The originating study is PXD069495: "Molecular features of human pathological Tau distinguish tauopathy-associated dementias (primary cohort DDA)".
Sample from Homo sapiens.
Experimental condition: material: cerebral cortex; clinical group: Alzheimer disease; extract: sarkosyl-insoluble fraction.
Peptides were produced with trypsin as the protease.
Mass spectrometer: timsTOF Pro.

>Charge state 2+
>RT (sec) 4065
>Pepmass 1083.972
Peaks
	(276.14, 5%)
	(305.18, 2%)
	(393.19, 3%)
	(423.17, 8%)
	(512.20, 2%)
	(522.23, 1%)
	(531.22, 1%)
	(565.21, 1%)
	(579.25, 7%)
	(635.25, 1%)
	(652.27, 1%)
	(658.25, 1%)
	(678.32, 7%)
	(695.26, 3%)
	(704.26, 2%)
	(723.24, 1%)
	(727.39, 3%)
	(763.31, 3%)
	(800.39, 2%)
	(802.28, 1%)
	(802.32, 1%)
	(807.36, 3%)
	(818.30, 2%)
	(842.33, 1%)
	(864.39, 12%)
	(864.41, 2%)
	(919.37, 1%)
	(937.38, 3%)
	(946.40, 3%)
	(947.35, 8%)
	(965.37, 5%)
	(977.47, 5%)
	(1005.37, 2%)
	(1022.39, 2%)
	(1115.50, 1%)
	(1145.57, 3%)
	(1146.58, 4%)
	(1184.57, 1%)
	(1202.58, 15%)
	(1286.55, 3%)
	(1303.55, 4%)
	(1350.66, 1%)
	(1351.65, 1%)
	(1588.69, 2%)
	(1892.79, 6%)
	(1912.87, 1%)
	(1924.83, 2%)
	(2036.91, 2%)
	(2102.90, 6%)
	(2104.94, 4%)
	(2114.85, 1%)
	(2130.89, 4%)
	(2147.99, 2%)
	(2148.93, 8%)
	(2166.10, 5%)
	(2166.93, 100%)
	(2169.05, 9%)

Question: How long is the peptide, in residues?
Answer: 20 amino acid residues.

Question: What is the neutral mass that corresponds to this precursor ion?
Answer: It is 2165.929 Da, since (m/z − 1.00728) × 2 gives that value.

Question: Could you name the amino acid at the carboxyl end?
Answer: That is arginine (R).

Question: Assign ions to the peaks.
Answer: 393.19 is y3 +AM[Oxidation]R | 522.23 is y4 +E | 579.25 is y5 +G | 678.32 is y6 +V | 807.36 is y7 +E | 864.39 is y8 +G | 977.47 is y9 +L | 1145.57 is y11 +PA | 1202.58 is y12 +G | 1924.83 is y18 | 704.26 is b6 | 818.30 is b7 +N | 965.37 is b8 +F | 1022.39 is b9 +G | 1303.55 is b12 +PAL | 1588.69 is b15 +GEV | 800.39 is y8-CH4SO | 1184.57 is y12-H2O | 512.20 is b5-H2O | 947.35 is b8-H2O | 1005.37 is b9-NH3 | 1286.55 is b12-NH3 | 2166.93 is parent

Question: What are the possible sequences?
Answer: {"ELGDDC[Propionamide]NFGPALGEVGEAM[Oxidation]R": 0.99}